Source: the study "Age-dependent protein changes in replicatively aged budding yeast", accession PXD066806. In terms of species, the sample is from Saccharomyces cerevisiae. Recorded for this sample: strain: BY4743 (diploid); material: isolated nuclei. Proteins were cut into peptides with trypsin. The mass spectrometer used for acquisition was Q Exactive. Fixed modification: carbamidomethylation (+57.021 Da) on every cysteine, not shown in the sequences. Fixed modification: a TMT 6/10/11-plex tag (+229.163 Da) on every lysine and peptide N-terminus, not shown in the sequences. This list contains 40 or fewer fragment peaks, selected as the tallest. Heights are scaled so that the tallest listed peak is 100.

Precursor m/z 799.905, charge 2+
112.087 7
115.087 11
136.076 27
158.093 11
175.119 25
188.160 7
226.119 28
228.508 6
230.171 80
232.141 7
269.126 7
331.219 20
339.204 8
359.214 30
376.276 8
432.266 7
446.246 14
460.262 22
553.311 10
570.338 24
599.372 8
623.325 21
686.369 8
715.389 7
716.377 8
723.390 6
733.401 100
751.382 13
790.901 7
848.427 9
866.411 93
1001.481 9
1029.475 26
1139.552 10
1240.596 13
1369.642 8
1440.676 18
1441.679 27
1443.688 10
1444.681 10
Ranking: {"ETYQDYPQLGR": "very strong, 99%"}
Formula: C68[13C]4H108N17[15N]O23; Calculated monoisotopic mass: 1597.7939 Da; Intensity explained: 81%; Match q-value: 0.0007; From protein: Eukaryotic peptide chain release factor GTP-binding subunit (SUP35, P05453); Cleavage: one end was not made by the enzyme; Residues the ladder does not order: P7-L9
Fragment ions: y1 = 175.119, y2 = 232.141, y5 = 570.338, y6 = 733.401, y7 = 848.427, y9 = 1139.552, y10 = 1240.596, b1 = 359.214, b2 = 460.262, b3 = 623.325, b4 = 751.382, b5 = 866.411, b6 = 1029.475, y1-NH3 = 158.093, y5-NH3 = 553.311, y6-NH3 = 716.377, a1 = 331.219, a2 = 432.266, a4 = 723.390, a6 = 1001.481, prec-H2O++ = 790.901, internal PQ = 226.119, internal PQL = 339.204, Imm-R-NH3 = 112.087, Imm-Y = 136.076, intact tag = 230.171